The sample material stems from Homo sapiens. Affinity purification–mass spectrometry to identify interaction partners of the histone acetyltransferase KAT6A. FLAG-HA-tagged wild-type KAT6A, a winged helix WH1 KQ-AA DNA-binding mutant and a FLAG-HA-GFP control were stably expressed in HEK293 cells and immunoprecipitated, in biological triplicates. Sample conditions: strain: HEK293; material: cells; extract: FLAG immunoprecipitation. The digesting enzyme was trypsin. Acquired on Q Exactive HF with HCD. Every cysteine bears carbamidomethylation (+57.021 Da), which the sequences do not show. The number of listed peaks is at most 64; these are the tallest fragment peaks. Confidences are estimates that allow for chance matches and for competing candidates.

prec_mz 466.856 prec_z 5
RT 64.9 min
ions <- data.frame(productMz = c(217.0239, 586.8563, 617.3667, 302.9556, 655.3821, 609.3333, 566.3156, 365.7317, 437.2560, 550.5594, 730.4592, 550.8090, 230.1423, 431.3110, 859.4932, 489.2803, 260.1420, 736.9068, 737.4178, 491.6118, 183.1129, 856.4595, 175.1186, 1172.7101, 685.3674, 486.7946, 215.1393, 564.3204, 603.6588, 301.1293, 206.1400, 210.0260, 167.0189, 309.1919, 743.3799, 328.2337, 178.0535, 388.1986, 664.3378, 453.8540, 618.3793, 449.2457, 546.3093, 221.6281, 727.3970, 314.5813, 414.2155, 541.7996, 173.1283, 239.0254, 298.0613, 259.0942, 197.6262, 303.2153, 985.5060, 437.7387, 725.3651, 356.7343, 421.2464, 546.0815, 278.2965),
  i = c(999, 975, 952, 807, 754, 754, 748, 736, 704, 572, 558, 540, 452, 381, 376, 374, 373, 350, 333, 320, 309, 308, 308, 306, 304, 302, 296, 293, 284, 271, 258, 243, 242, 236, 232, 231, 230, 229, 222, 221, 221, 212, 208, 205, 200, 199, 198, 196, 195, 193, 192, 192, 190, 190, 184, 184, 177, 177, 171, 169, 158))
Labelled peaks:
303.2153 → y(2)+
431.3110 → y(3)+
617.3667 → y(5)+
309.1919 → y(5)++
730.4592 → y(6)+
365.7317 → y(6)++
859.4932 → y(7)+
486.7946 → y(8)++
1172.7101 → y(10)+
586.8563 → y(10)++
655.3821 → y(11)++
437.2560 → y(11)+++
736.9068 → y(12)++
491.6118 → y(12)+++
260.1420 → b(2)+
388.1986 → b(3)+
421.2464 → y(7)-H2O++
414.2155 → internal LYH
Top candidate: MKQVEELYHSLLELGEKRK
Assignment confidence: 0.99
Modified residues: none; Molecular formula: C103H172N28O31S; Matched intensity: 38%; Bond coverage: 11 of 18; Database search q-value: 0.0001; From protein: Spectrin alpha chain, non-erythrocytic 1 (SPTAN1, Q13813); Position in protein: 1066-1084; Taxon: Homo sapiens; Neutral mass: 2329.244 Da; Residues whose order the peaks leave open: M1-K2, V4-L7, S10-L11, G15-E16, R18-K19